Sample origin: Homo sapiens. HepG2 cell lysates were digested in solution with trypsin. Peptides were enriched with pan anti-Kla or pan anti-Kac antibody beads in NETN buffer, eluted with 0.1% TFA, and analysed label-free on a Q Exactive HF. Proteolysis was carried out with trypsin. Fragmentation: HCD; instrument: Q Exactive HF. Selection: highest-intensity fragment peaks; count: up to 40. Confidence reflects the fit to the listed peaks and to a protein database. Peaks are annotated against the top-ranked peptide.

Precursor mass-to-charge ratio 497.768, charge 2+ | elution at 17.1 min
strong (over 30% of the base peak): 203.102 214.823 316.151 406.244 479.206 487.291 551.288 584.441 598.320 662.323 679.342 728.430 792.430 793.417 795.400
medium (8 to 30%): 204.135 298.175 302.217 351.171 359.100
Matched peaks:
ion	m/z
b2	203.102
y2	204.135
b3-H2O	298.175
y3	351.171
y4-CH4SO	487.291
y4	551.288
y5-NH3	662.323
y5	679.342
y6-CH4SO	728.430
y6	792.430
Candidate peptides: {"TTLQK[Lactyl]M[Oxidation]GK": "75%"}
Observed mass: 993.521 Da